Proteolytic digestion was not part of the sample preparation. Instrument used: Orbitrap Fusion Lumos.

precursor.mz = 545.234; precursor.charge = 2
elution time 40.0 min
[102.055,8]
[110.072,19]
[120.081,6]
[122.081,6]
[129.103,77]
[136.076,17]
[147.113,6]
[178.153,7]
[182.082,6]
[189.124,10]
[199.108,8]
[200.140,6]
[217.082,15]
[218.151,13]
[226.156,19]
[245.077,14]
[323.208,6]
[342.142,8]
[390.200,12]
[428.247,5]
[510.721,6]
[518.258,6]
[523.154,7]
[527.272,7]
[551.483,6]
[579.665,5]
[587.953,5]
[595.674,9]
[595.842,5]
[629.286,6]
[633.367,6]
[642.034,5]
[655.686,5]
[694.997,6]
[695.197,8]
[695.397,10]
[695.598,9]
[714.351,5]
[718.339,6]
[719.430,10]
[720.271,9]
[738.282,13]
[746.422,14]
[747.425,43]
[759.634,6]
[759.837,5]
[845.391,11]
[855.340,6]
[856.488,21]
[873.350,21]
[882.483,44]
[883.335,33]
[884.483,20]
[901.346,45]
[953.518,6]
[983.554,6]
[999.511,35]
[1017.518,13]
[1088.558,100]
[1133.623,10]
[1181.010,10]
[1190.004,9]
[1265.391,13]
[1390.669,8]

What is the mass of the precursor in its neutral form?
Computed: 1088.453 Da. Method: (m/z − 1.00728) × 2.

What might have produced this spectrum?
DEMM[Oxidation]KSYVA
Estimated probability: 0.95

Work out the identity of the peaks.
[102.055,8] Imm-E
[110.072,19] ?
[120.081,6] ?
[122.081,6] ?
[129.103,77] ?
[136.076,17] Imm-Y
[147.113,6] ?
[178.153,7] ?
[182.082,6] ?
[189.124,10] y2
[199.108,8] ?
[200.140,6] ?
[217.082,15] a2
[218.151,13] ?
[226.156,19] ?
[245.077,14] b2
[323.208,6] ?
[342.142,8] ?
[390.200,12] ?
[428.247,5] ?
[510.721,6] ?
[518.258,6] ?
[523.154,7] b4
[527.272,7] ?
[551.483,6] ?
[579.665,5] ?
[587.953,5] ?
[595.674,9] ?
[595.842,5] ?
[629.286,6] ?
[633.367,6] ?
[642.034,5] ?
[655.686,5] ?
[694.997,6] ?
[695.197,8] ?
[695.397,10] ?
[695.598,9] ?
[714.351,5] y6
[718.339,6] ?
[719.430,10] ?
[720.271,9] b6-H2O
[738.282,13] b6
[746.422,14] ?
[747.425,43] ?
[759.634,6] ?
[759.837,5] ?
[845.391,11] y7
[855.340,6] ?
[856.488,21] ?
[873.350,21] a7
[882.483,44] ?
[883.335,33] b7-H2O
[884.483,20] ?
[901.346,45] b7
[953.518,6] ?
[983.554,6] ?
[999.511,35] ?
[1017.518,13] ?
[1088.558,100] ?
[1133.623,10] ?
[1181.010,10] ?
[1190.004,9] ?
[1265.391,13] ?
[1390.669,8] ?

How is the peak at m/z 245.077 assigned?
m/z 245.077 is b2: the first 2 residues (DE), charge 1+.